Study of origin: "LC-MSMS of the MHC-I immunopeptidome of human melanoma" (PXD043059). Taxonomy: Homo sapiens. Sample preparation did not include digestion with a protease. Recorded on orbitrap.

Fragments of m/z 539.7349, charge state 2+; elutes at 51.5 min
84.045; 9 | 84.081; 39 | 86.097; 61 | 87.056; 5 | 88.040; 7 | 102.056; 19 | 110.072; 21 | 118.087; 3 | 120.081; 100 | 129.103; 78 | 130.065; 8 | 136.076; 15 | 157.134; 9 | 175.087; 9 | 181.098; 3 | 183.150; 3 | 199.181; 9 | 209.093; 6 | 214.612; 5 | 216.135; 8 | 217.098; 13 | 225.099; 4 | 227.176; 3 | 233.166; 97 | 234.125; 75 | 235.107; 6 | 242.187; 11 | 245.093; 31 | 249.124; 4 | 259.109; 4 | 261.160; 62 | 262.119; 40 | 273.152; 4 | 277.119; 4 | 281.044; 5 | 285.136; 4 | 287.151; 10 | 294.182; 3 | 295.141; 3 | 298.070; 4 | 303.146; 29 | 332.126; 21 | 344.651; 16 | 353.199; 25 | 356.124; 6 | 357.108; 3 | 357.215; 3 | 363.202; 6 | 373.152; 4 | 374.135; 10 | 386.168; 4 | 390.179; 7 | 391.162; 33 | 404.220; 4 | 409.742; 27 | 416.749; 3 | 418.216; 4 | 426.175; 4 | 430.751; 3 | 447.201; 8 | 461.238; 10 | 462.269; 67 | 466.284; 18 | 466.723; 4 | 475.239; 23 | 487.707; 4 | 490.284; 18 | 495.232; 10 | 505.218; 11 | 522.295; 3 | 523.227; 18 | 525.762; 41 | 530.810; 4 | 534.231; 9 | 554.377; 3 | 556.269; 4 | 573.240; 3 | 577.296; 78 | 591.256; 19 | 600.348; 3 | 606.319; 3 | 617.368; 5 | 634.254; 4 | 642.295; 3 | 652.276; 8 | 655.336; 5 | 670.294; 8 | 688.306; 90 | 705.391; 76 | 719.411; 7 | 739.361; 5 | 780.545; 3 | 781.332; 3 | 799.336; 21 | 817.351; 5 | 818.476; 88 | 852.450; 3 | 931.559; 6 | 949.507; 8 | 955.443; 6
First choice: NFEPGSGSHF
Est. probability: 99%
Mods: none; Elemental formula: C48H63N13O16; Precursor error: +3.4 ppm; Bond coverage: 7 of 9; Taxon: Homo sapiens; Observed mass: 1077.455 Da; Stretches of unproven order: N1-F2, H9-F10
Explained peaks: imm E-H2O (84.05), a1 (87.06), imm E (102.06), imm H (110.07), imm F (120.08), a2 (234.13), b2-NH3 (245.09), b2 (262.12), y2-H2O (285.14), y2 (303.15), b3-H2O (373.15), b3-NH3 (374.14), PGSGS internal (386.17), y3 (390.18), b3 (391.16), y4 (447.20), PGSGSH internal (523.23), y5 (534.23), y6-H2O (573.24), y6 (591.26), y7-H2O (670.29), y7 (688.31), y8-H2O (799.34), y8 (817.35)